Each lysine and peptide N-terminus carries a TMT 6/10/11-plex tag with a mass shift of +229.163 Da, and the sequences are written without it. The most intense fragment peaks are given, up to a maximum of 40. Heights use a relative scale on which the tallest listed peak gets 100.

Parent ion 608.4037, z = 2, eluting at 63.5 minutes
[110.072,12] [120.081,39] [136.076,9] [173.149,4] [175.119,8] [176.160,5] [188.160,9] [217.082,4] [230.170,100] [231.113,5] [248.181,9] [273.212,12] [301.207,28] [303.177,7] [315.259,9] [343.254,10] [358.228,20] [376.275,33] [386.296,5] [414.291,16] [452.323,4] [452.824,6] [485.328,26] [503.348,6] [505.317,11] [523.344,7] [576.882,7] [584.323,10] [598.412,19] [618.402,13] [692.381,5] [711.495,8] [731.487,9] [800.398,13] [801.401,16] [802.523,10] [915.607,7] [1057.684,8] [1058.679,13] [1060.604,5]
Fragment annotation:
mz,ion
376.275,y1
505.317,y2
618.402,y3
731.487,y4
802.523,y5
915.607,y6
301.207,b1
414.291,b2
485.328,b3
598.412,b4
711.495,b5
273.212,a1
386.296,a2
230.170,tag ion
Best hit: ALAIIEK
Chance of being right: 50%
Alternative assignments: ALALLEK (50%)
The I/L forms fit the peaks equally well.

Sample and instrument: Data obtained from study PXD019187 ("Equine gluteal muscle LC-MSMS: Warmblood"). Species sampled: Equus caballus. Conditions of this sample: strain: Warmblood; material: gluteus medius muscle; mixed groups: myofibrillar myopathy and control horses in one TMT10 set; extract: RIPA buffer protein extract, tryptic peptides. Proteins were digested with trypsin. Mass spectrometer: Q Exactive HF.